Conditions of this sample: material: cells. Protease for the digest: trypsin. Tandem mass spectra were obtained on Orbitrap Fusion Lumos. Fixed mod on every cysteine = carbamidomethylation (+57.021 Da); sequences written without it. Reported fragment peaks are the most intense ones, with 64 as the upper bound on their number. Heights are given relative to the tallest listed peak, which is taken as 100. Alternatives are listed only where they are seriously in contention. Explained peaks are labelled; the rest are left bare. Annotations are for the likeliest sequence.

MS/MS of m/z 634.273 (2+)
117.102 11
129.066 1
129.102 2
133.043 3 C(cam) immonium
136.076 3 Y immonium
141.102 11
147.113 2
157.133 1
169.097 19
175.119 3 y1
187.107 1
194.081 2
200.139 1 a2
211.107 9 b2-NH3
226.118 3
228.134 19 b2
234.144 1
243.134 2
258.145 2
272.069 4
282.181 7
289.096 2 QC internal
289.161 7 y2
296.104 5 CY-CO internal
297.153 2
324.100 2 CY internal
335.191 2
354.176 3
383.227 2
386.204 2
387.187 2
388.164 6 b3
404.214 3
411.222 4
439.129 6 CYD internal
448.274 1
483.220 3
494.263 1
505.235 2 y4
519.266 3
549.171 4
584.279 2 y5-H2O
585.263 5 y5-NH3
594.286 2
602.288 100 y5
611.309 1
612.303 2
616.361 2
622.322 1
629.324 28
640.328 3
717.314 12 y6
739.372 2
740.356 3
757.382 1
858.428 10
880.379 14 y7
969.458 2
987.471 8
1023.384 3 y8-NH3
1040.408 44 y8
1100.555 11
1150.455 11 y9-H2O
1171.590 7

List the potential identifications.
VQCYDPSENR [almost certain, 99%]

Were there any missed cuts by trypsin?
Zero missed sites.

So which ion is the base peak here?
mz=602.288; ion=y5; description=the last 5 residues (PSENR), charge 1+

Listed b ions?
b2 and b3.

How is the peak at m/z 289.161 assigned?
Ion y2 is the peak at m/z 289.161: the last 2 residues (NR), charge 1+.